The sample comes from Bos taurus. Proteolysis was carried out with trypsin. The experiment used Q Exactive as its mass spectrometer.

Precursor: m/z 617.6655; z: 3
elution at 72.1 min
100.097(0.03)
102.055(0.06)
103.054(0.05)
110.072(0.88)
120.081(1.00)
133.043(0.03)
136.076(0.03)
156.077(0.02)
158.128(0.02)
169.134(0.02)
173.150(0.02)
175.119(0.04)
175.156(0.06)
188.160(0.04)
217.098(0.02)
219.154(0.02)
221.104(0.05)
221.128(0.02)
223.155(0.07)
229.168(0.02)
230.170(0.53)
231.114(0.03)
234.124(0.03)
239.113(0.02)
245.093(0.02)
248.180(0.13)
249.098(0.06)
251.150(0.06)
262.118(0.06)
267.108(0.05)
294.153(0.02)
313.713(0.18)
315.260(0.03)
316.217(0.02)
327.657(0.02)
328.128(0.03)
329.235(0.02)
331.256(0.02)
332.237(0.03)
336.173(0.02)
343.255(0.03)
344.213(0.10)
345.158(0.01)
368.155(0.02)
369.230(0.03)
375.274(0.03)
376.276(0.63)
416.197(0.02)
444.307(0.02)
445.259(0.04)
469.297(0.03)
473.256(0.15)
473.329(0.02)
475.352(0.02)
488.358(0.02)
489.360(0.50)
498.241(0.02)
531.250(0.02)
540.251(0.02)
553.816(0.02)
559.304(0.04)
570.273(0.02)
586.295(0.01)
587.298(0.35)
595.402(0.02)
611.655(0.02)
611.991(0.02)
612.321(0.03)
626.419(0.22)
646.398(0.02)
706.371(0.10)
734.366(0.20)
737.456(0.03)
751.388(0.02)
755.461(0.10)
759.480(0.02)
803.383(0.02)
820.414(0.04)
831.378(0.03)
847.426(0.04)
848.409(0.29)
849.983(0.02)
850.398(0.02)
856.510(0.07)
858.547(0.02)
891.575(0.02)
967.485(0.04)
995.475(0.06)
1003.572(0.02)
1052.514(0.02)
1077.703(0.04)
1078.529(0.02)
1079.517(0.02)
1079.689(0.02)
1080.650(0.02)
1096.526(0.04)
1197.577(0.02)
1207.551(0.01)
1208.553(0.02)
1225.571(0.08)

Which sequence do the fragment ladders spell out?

The precursor sits at m/z 617.6655 with charge 3+, so the neutral mass is 1849.975 Da.

The y ions, taken from the C-terminus, build up from water plus a proton (19.018):
y1 376.276: +357.258 = K(+229.16)
y2 489.360: +113.084 = L/I
y3 626.419: +137.059 = H
y4 755.461: +129.042 = E
y5 856.510: +101.049 = T
y6 1003.572: +147.062 = F
Final y -> MH+: 847.41 = an unassigned stretch

b series | from N-terminus | start H+ (1.007):
b1 344.213: +343.206 = N with the terminal +229.16
b2 473.256: +129.043 = E
b3 587.298: +114.042 = N
b4 734.366: +147.068 = F
b5 848.409: +114.043 = N
b6 995.475: +147.066 = F
b7 1096.526: +101.051 = T
b8 1225.571: +129.045 = E
Delta (MH+ - H2O - last b): 607.40 = an unassigned stretch

The matching peptide is [+229.1629]-NENFNFTEHLK[+229.1629]; 1849.973 Da is its calculated mass. The mass differences alone cannot distinguish L from I.

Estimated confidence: confident
Peak identities: [(120.08, "F immonium"), (110.07, "H immonium"), (376.28, "y1+"), (230.17, "tag ion"), (489.36, "y2+"), (587.30, "b3+"), (848.41, "b5+"), (626.42, "y3+"), (734.37, "b4+"), (313.71, "y3++"), (473.26, "b2+"), (344.21, "b1+"), (706.37, "a4+"), (755.46, "y4+"), (1225.57, "b8+"), (856.51, "y5+"), (223.16, "internal-HL-CO"), (102.06, "E immonium"), (251.15, "internal-HL"), (995.48, "b6+"), (249.10, "internal-EH-H2O"), (262.12, "internal-NF"), (267.11, "internal-EH"), (820.41, "a5+"), (445.26, "a2+"), (967.49, "a6+"), (1096.53, "b7+"), (234.12, "internal-NF-CO"), (737.46, "y4-H2O+"), (831.38, "b5-NH3+"), (369.23, "y4-H2O++"), (612.32, "precursor-NH3+++ isotope"), (368.16, "internal-TEH"), (611.99, "precursor-NH3+++"), (1208.55, "b8-H2O+ isotope"), (1197.58, "a8+"), (316.22, "a1+"), (239.11, "internal-EH-CO"), (1003.57, "y6+"), (570.27, "b3-NH3+"), (611.66, "precursor-H2O+++"), (1207.55, "b8-H2O+")]